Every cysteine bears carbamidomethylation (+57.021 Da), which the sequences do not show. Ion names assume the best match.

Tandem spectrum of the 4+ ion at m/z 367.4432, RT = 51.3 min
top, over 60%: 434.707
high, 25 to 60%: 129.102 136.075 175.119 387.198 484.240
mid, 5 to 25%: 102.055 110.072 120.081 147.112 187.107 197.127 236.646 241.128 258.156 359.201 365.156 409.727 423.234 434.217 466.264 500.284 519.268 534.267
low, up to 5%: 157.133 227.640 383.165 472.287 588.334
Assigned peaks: 175.119: y1 +R, 434.217: y3 +QM, 434.707: y6++ +YRD, 484.240: y7++ +V, 258.156: b2 +TR, 387.198: b3 +E, 500.284: b4 +I, 241.128: b2-NH3, 359.201: a3, 472.287: a4, 534.267: internal VYRD, 102.055: imm E, 136.075: imm Y
Possible sequences:
1. TREIVYRDQMR [99%]
Elemental formula: C61H103N21O19S
Monoisotopic mass: 1465.7460 Da
Explained intensity: 67%
Protein match: Medium-chain-fatty-acid CoA ligase (PP_0763, Q88PT5)
Residues: 33-43
Species: Pseudomonas putida
Order not fixed by the main ion series: T1-R2, Y6-D8, Q9-M10

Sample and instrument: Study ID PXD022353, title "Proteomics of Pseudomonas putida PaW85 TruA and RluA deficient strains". Sample: Pseudomonas putida KT2440. Experimental condition: strain: PaW85 (KT2440 isogenic); material: whole cells; genotype: rluA deletion; medium: M9 glucose + casamino acids; time: mid-log phase. The protease used was trypsin. Note that the instrument was LTQ Orbitrap XL.